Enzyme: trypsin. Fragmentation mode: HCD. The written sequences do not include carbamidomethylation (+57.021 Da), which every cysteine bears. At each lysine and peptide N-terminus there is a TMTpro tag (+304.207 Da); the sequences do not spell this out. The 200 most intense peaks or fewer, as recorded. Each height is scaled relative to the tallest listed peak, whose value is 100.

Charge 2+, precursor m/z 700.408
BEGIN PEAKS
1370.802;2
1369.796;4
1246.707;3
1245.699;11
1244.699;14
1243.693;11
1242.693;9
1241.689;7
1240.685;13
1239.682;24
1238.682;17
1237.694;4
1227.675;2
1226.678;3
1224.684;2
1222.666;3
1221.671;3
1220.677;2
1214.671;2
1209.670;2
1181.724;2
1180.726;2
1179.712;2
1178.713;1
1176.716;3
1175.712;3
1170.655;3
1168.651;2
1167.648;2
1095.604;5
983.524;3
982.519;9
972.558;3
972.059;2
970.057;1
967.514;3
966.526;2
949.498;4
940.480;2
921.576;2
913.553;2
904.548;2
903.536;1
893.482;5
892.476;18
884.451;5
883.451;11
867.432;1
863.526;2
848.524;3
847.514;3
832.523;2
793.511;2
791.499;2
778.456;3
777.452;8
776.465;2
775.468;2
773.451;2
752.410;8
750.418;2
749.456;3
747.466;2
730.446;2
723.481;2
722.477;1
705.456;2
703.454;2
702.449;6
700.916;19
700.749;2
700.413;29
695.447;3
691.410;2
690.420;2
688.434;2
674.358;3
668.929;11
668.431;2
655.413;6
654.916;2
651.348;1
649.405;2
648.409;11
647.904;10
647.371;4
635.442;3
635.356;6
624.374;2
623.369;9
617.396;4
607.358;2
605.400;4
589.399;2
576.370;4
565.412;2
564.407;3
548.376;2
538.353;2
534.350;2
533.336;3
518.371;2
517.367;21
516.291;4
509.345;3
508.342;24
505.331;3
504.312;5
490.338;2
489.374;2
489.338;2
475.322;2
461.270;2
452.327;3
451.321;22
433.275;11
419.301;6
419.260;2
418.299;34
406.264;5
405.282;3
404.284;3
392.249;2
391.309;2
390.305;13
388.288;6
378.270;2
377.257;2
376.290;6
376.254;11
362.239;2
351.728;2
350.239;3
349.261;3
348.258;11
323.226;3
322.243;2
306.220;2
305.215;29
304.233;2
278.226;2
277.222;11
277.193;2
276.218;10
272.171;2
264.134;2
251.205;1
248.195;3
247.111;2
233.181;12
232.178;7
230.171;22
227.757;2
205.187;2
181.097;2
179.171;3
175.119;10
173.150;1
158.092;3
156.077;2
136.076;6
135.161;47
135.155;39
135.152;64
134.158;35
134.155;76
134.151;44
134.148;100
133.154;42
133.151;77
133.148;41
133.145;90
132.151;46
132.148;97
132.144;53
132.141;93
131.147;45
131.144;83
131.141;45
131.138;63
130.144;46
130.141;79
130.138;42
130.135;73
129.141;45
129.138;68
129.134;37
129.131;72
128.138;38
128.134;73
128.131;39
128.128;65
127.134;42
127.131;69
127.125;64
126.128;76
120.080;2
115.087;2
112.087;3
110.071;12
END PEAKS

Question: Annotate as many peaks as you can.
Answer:
y1 451.321
y2 508.342
y3 623.369
y4 752.410
y5 883.451
y6 982.519
b1 418.299
b2 517.367
b3 648.409
b4 777.452
b5 892.476
b6 949.498
a1 390.305
a2 489.374
a4 749.456
p-H2O^2 691.410
p^2 700.413
whole tag 305.215
reporter 126.128
reporter 127.125
reporter 127.131
reporter 127.134
reporter 128.128
reporter 128.131
reporter 128.134
reporter 128.138
reporter 129.131
reporter 129.134
reporter 129.138
reporter 129.141
reporter 130.135
reporter 130.138
reporter 130.141
reporter 130.144
reporter 131.138
reporter 131.141
reporter 131.144
reporter 131.147
reporter 132.141
reporter 132.144
reporter 132.148
reporter 132.151
reporter 133.145
reporter 133.148
reporter 133.151
reporter 133.154
reporter 134.148
reporter 134.151
reporter 134.155
reporter 134.158
reporter 135.152
reporter 135.155
reporter 135.161
whole tag+i 306.220
a1+i 391.309
b1+i 419.301
y1+i 452.327
y2+i 509.345
b2+i 518.371
y3+i 624.374
p^2+i 700.916
b4+i 778.456
y5+i 884.451
b5+i 893.482
y6+i 983.524

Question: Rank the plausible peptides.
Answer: LVMEDGK - secure

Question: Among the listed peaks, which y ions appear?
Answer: y1, y2, y3, y4, y5 and y6.

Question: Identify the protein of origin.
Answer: Glutamine--tRNA ligase (QARS1, P47897), residues 406 to 412.

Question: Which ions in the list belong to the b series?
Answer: b1, b2, b3, b4, b5 and b6.

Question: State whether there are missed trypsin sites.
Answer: It has none.